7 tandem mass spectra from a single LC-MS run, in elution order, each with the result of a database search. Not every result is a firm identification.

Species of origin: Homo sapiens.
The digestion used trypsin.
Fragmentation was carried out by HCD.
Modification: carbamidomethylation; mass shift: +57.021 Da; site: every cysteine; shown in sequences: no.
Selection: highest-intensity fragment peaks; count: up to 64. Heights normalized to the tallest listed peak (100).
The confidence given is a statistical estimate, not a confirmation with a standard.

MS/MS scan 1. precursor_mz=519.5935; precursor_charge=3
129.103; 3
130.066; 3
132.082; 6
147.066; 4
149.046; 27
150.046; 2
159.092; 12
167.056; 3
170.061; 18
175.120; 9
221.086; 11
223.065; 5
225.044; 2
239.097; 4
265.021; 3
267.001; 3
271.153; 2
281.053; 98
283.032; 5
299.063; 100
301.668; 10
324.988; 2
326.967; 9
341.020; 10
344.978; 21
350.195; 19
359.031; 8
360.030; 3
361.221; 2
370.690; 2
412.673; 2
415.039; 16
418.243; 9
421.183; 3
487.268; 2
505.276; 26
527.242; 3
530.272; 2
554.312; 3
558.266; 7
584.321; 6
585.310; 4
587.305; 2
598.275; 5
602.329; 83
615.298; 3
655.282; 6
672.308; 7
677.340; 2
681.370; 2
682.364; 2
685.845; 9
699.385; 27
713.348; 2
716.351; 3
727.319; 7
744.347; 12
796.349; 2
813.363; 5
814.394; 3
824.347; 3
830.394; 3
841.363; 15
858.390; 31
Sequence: WGGRSAENPPSGSVR 99%
Ions assigned: {"y6+": 602.329, "b8+": 858.390, "y7+": 699.385, "y5+": 505.276, "y7++": 350.195, "b8-NH3+": 841.363, "b7+": 744.347, "immonium W": 159.092, "y6++": 301.668, "y14++": 685.845, "y1+": 175.120, "y4+": 418.243, "b7-NH3+": 727.319, "y6-H2O+": 584.321, "b6-NH3+": 598.275, "b8-NH3++": 421.183, "b6+": 615.298, "a7+": 716.351, "b5-NH3+": 527.242, "a8+": 830.394, "y7-H2O+": 681.370, "y3+": 361.221, "y5-H2O+": 487.268, "y14-NH3++": 677.340, "int. GGR": 271.153, "a6+": 587.305}

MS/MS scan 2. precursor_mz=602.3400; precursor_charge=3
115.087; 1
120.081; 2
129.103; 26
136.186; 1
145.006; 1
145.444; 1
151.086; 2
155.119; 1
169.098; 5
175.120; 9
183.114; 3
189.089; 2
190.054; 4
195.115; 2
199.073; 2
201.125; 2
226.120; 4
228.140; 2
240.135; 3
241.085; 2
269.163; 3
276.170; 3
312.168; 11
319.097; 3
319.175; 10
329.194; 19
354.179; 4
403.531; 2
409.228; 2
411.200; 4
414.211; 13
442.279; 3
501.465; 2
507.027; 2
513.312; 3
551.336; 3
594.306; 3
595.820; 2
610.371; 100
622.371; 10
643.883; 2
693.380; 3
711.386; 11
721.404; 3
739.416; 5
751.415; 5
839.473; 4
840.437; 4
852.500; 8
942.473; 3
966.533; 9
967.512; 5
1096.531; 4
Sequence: KTAGPQQKNLEPALPGR 99%
Ions assigned: {"y6+": 610.371, "y3+": 329.194, "b7+": 711.386, "y3-NH3+": 312.168, "y1+": 175.120, "y9+": 966.533, "y8+": 852.500, "int. PA": 169.098, "y7+": 739.416, "b8+": 839.473, "int. PQ": 226.120, "int. PQQ": 354.179, "int. GPQQ": 411.200, "y5+": 513.312, "b7-H2O+": 693.380, "y7-H2O+": 721.404, "y4+": 442.279}

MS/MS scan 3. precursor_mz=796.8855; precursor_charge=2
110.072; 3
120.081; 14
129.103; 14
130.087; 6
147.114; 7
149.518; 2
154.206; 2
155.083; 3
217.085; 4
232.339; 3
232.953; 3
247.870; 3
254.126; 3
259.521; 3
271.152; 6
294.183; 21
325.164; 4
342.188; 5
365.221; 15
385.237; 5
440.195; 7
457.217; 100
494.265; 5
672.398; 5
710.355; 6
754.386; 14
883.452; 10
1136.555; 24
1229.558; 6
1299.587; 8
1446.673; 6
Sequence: (carb)-ARADPTVESEEAFK 99%
Ions assigned: {"b4+": 457.217, "y10+": 1136.555, "y2+": 294.183, "y3+": 365.221, "y1-H2O+": 129.103, "immonium F": 120.081, "b7+": 754.386, "b12+": 1299.587, "y1+": 147.114, "b4-NH3+": 440.195, "y1-NH3+": 130.087, "b13+": 1446.673, "b2+": 271.152, "y4+": 494.265, "b3+": 342.188, "int. ES": 217.085, "b3-NH3+": 325.164, "b2-NH3+": 254.126}

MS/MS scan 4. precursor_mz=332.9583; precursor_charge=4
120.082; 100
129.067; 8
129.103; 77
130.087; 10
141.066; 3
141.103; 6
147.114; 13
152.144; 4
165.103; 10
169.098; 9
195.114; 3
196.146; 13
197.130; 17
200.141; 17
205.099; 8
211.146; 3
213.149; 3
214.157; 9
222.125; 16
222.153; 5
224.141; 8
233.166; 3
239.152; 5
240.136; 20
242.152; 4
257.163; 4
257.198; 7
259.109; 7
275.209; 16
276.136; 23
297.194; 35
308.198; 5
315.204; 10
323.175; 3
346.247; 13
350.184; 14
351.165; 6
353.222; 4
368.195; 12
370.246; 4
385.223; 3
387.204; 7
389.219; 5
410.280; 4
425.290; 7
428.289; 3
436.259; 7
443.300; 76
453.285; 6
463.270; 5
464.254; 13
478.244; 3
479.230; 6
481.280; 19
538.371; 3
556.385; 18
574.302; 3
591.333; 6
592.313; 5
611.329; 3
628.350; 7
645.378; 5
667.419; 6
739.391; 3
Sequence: QKQLFQLPAKK 99%
Ions assigned: {"immonium F": 120.082, "y1-H2O+": 129.103, "y4+": 443.300, "int. PAK": 297.194, "int. FQ": 276.136, "b2-NH3+": 240.136, "b4-NH3+": 481.280, "y5+": 556.385, "int. AK": 200.141, "y2+": 275.209, "y1+": 147.114, "y3+": 346.247, "b3-NH3+": 368.195, "y1-NH3+": 130.087, "int. PA": 169.098, "int. QL-CO": 214.157, "y4-H2O+": 425.290, "y2-H2O+": 257.198, "b5-NH3+": 628.350, "y6-NH3+": 667.419, "int. PA-CO": 141.103, "b5+": 645.378, "y4++": 222.153, "int. QLF": 389.219, "b2-H2O+": 239.152, "b2+": 257.163, "int. QL": 242.152, "int. LPAK": 410.280, "int. KQL": 370.246, "b3+": 385.223, "int. LP": 211.146}

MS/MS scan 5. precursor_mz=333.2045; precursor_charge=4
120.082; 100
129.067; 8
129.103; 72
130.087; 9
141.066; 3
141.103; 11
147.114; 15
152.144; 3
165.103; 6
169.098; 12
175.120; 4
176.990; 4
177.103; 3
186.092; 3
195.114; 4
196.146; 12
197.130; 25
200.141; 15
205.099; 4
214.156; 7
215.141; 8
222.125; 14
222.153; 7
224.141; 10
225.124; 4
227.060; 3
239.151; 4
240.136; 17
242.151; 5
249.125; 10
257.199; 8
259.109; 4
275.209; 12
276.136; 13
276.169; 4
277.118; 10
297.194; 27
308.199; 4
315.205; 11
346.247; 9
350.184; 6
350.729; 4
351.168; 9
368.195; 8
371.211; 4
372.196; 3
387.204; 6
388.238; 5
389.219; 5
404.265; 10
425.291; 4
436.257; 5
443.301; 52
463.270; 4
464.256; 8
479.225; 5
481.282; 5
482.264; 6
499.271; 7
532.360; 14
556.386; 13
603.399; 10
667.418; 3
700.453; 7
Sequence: QKQ(deam)LFQLPAKK 70%; Q(deam)KQLFQLPAKK 25%; QKQLFQ(deam)LPAKK 5%
Ions assigned for the first candidate: {"immonium F": 120.082, "y1-H2O+": 129.103, "y4+": 443.301, "int. PAK": 297.194, "b2-NH3+": 240.136, "y1+": 147.114, "y5+": 556.386, "y2+": 275.209, "y1-NH3+": 130.087, "y3+": 346.247, "b3-H2O+": 368.195, "y2-H2O+": 257.199, "y4++": 222.153, "b4-NH3+": 482.264, "int. LFQ": 389.219, "b4-H2O+": 481.282, "y4-H2O+": 425.291, "b2-H2O+": 239.151, "y6-NH3+": 667.418}

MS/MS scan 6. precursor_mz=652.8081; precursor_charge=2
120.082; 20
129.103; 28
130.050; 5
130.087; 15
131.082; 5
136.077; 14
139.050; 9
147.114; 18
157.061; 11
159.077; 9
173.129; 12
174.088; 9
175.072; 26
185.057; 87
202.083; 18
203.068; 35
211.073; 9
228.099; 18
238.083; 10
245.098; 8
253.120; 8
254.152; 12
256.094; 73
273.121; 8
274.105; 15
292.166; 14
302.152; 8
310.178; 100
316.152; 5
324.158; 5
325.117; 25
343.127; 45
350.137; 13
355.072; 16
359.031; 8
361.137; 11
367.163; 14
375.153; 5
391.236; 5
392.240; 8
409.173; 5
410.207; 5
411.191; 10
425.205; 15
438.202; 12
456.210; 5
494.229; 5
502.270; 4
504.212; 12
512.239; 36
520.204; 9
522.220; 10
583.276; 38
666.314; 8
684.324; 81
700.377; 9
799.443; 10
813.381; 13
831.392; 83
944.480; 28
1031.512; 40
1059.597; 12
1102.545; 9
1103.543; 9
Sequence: N(deam)SASLFTASDYK 99%
Ions assigned: {"y2+": 310.178, "b2-H2O+": 185.057, "y7+": 831.392, "y6+": 684.324, "b3-H2O+": 256.094, "b4-H2O+": 343.127, "y9+": 1031.512, "y5+": 583.276, "y4+": 512.239, "b2+": 203.068, "y1-H2O+": 129.103, "y8+": 944.480, "a2+": 175.072, "immonium F": 120.082, "y1+": 147.114, "y3+": 425.205, "b3+": 274.105, "y1-NH3+": 130.087, "immonium Y": 136.077, "y2-H2O+": 292.166, "y7-H2O+": 813.381, "b4+": 361.137, "y10+ iso1": 1103.543, "y10+": 1102.545, "int. SA": 159.077, "y6-H2O+": 666.314, "int. TASD": 375.153, "int. SA-CO": 131.082, "b5-H2O+": 456.210, "y4-H2O+": 494.229}

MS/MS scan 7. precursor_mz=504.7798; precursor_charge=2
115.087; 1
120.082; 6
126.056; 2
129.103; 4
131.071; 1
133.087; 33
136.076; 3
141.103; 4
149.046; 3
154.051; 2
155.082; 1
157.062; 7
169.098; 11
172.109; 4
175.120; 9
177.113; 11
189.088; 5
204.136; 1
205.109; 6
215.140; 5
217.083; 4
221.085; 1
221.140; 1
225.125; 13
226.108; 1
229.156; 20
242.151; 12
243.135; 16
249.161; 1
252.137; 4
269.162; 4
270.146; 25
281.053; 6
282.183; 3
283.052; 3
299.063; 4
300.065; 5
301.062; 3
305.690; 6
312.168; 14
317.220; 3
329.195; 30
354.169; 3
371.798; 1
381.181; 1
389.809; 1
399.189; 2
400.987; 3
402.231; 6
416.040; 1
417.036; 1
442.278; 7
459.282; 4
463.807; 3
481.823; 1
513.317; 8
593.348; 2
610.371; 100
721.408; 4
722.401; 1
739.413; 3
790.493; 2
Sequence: (ac)-NLEPALPGR 99%
Ions assigned: {"y6+": 610.371, "y3+": 329.195, "b2+": 270.146, "int. LE": 243.135, "y3-NH3+": 312.168, "int. LE-H2O": 225.125, "a2+": 242.151, "int. PA": 169.098, "y1+": 175.120, "y5+": 513.317, "b1+": 157.062, "y4+": 442.278, "y6++": 305.690, "int. LE-CO": 215.140, "y7-H2O+": 721.408, "b2-H2O+": 252.137, "int. PA-CO": 141.103, "y7+": 739.413, "int. PAL": 282.183, "y6-NH3+": 593.348, "b3+": 399.189, "int. PG": 155.082, "b3-H2O+": 381.181}